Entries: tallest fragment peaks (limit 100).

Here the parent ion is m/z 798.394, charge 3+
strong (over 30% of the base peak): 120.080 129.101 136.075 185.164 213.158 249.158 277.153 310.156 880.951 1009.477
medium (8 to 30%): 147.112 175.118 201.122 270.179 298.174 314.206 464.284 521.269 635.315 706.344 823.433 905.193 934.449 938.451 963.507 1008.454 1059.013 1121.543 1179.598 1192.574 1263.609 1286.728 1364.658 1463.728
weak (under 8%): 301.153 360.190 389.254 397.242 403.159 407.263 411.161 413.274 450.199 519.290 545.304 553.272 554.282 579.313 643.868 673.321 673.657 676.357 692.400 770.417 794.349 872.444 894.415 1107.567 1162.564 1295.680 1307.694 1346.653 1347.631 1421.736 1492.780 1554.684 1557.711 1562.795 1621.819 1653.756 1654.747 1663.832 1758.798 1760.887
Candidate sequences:
1. YIVN[Deamidated]GSHEANKLQDMLDGFIK [0.95]
Chemical formula: C106H165N27O34S; Matched intensity: 59%; Bond coverage: 14 of 20; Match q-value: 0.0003; From protein: Eukaryotic translation initiation factor 5 (EIF5, P55010); Position in protein: 74-94
Assigned peaks: 147.112 [y1 +K]; 407.263 [y3 +FI]; 464.284 [y4 +G]; 579.313 [y5 +D]; 692.400 [y6 +L]; 823.433 [y7 +M]; 938.451 [y8 +D]; 1179.598 [y10 +LQ]; 1307.694 [y11 +K]; 1421.736 [y12 +N]; 1492.780 [y13 +A]; 1621.819 [y14 +E]; 1009.477 [y18(2+)]; 673.321 [y18(3+)]; 1059.013 [y19(2+) +V]; 706.344 [y19(3+)]; 277.153 [b2 +YI]; 129.101 [y1-18]; 389.254 [y3-18]; 1162.564 [y10-17]; 249.158 [a2]; 185.164 [int IV-28]; 213.158 [int IV]; 411.161 [int GSHE]; 120.080 [immonium F]; 136.075 [immonium Y]; 673.657 [y18(3+) iso1]

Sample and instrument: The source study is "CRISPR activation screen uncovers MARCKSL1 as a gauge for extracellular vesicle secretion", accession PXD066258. Derived from Homo sapiens. Digestion enzyme: trypsin. MS/MS fragmentation: HCD.